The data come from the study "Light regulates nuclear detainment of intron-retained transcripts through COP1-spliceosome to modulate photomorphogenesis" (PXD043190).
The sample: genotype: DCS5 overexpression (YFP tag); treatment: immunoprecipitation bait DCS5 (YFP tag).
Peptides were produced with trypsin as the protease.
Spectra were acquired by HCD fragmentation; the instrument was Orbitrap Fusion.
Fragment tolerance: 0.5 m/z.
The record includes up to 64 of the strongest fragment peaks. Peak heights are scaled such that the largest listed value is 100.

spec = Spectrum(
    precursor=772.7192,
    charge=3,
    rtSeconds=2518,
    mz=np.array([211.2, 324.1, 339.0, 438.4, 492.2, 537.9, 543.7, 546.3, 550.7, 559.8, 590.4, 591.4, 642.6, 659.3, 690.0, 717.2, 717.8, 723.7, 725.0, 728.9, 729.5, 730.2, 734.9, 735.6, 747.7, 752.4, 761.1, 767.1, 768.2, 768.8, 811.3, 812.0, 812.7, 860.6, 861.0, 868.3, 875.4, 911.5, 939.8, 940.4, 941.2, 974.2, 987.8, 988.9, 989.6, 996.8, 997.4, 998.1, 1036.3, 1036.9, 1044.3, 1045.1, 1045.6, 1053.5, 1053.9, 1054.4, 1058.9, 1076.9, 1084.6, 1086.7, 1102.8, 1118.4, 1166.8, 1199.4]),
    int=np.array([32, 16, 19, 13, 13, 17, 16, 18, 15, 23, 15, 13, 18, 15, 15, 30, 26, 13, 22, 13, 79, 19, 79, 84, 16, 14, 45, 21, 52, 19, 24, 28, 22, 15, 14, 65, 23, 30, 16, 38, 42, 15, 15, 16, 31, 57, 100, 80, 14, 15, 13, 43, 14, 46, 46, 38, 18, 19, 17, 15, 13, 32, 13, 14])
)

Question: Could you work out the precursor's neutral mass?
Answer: By the relation M = (m/z − 1.00728) × 3, M is 2315.136 Da.

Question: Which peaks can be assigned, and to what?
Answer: y4 = 546.3; y5 = 659.3; y7 = 875.4; y8 = 989.6; y13^2 = 717.2; y14^2 = 761.1; y15^2 = 811.3; y16^2 = 868.3; y17^2 = 911.5; y18^2 = 939.8; y19^2 = 997.4; y20^2 = 1053.5; b2 = 211.2; b3 = 324.1; b12 = 1084.6; b13 = 1199.4; y7^2 or b4 = 438.4

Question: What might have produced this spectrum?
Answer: LPLNGSLTSGSGDQNSELRNEK
Match probability: 0.99
Competing matches: -

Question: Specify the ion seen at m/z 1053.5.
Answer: The signal at m/z 1053.5 corresponds to y20^2, namely the last 20 residues (LNGSLTSGSGDQNSELRNEK), charge 2+.

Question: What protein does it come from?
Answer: Vacuolar protein sorting-associated protein 54, chloroplastic (VPS54, F4JT76), residues 696 to 717 (shared; other genes: 1).

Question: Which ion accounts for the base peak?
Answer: You are looking at y19^2 at m/z 997.4, which corresponds to the last 19 residues (NGSLTSGSGDQNSELRNEK), charge 2+.

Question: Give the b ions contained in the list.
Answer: b2, b3, b12 and b13.